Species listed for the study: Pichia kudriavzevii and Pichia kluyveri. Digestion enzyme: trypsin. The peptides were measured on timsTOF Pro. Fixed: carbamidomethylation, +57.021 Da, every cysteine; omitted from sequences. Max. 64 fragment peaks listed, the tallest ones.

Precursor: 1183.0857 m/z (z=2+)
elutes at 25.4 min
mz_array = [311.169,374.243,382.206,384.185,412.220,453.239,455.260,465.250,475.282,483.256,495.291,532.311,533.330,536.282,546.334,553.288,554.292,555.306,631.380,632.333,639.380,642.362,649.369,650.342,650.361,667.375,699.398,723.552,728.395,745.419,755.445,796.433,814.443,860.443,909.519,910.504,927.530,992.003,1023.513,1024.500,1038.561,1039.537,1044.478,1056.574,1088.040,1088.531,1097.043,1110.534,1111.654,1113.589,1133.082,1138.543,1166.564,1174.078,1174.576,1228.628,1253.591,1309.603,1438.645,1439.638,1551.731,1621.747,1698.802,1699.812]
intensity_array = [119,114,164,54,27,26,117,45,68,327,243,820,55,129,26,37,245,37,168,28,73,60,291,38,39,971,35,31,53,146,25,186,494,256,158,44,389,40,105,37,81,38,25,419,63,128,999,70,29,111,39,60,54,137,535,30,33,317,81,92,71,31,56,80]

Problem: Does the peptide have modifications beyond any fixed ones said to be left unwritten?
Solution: The answer is no.

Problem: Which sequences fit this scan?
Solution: TAPNVAIFLEGNDYDNVGTNIK, 0.99

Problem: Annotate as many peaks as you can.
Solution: 1097.043 y20++; 667.375 b7; 532.311 y5; 1174.576 precursor-NH3++; 814.443 b8; 1056.574 b10; 927.530 b9; 483.256 b5; 1309.603 y12; 649.369 b7-H2O; 860.443 y8; 554.292 b6; 495.291 int(PNVAI); 796.433 b8-H2O; 631.380 y6; 382.206 int(APNV); 909.519 b9-H2O; 745.419 y7; 1174.078 precursor-H2O++; 536.282 b6-H2O; 1088.531 y20-NH3++; 311.169 int(PNV); 455.260 a5; 374.243 y3; 1113.589 b11; 1023.513 y9; 1439.638 y13 13C; 1438.645 y13; 1038.561 b10-H2O; 1699.812 y15 13C; 639.380 a7; 1551.731 y14; 475.282 y4; 1088.040 y20-H2O++; 1138.543 y10; 642.362 int(PNVAIF); 1698.802 y15; 384.185 b4; 728.395 y7-NH3; 465.250 b5-H2O; 910.504 b9-NH3; 1039.537 b10-NH3; 650.342 b7-NH3

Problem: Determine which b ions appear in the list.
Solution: b4, b5, b6, b7, b8, b9, b10 and b11.

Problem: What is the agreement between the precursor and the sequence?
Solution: The error is -1.2 ppm, given a calculated m/z of 1183.0872.